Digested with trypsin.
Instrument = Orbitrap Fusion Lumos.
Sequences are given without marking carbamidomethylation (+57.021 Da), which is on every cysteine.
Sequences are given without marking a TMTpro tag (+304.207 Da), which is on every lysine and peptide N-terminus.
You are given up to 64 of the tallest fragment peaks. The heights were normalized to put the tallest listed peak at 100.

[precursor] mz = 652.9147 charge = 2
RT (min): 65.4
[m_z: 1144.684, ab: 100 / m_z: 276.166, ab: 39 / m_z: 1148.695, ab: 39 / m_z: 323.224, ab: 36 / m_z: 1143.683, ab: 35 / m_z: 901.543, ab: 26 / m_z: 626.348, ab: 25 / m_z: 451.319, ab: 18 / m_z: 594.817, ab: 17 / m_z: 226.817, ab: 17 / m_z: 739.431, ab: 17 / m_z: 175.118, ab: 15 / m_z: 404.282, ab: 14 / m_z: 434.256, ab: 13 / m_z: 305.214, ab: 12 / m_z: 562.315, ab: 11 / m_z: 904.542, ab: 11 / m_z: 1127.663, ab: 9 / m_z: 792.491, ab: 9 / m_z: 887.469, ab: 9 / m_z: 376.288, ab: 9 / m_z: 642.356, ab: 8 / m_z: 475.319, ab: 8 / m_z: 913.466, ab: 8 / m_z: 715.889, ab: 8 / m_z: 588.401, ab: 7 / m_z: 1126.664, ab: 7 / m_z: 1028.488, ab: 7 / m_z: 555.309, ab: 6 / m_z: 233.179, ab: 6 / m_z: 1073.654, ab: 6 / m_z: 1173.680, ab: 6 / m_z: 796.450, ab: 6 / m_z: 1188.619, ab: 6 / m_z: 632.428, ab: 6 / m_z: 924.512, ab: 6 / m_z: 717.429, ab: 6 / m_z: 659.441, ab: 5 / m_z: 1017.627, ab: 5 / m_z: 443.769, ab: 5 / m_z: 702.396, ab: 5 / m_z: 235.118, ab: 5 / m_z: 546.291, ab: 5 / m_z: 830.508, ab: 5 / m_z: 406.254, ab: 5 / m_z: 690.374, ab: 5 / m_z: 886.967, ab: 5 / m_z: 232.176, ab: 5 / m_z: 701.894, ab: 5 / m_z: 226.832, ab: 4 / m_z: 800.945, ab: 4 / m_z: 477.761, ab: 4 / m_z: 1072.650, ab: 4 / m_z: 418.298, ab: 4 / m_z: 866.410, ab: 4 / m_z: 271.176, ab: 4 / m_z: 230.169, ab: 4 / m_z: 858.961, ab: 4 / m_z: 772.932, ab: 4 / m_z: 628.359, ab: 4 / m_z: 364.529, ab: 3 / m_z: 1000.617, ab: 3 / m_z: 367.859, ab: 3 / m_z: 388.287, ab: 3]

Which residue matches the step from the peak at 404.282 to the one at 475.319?
The difference is 71.037, which corresponds to alanine (A), residue mass 71.037.

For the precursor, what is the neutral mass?
Evaluating 2 × (m/z − 1.00728) gives 1303.815 Da.

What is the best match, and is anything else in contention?
VAIASTGIIR - confident, 99%

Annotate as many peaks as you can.
y1: 175.118
y7: 717.429
y8: 830.508
y9: 901.543
b1: 404.282
b2: 475.319
b3: 588.401
b4: 659.441
b7: 904.542
b8: 1017.627
y2-17: 271.176
a1: 376.288
whole tag: 305.214

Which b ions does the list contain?
b1, b2, b3, b4, b7 and b8.

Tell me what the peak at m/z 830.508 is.
That's y8 at m/z 830.508, in other words the last 8 residues (IASTGIIR), charge 1+.

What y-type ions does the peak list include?
y1, y7, y8 and y9.